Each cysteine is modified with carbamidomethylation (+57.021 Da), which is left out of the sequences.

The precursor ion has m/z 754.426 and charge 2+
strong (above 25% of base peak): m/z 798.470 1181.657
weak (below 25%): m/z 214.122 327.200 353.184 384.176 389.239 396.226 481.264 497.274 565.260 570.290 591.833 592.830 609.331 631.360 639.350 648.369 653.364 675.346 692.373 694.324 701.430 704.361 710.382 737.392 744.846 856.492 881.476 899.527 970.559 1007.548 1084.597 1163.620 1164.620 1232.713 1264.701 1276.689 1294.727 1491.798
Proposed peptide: VNLPNATPAQILEK
Estimated probability: 99%
Modifications: none; Calculated monoisotopic mass: 1506.8406 Da; Explained intensity: 74%; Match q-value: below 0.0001; Order not shown by the fragments: V1-N2, A9-I11, E13-K14
Fragment ions: 389.239 (y3), 701.430 (y6), 798.470 (y7), 899.527 (y8), 970.559 (y9), 1084.597 (y10), 1181.657 (y11), 1294.727 (y12), 214.122 (b2), 327.200 (b3), 609.331 (b6), 710.382 (b7), 1232.713 (b12), 1163.620 (y11-18), 1164.620 (y11-17), 639.350 (y12-17(2+)), 692.373 (b7-18), 396.226 (int(LPNA))

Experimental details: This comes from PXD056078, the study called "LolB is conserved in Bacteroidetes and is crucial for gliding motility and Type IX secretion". Origin (species): Flavobacterium johnsoniae. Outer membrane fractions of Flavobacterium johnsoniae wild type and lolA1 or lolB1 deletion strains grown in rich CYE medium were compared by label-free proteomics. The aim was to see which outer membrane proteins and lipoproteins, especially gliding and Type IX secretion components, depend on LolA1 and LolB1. The peptides result from digestion with trypsin. Instrument = timsTOF Pro.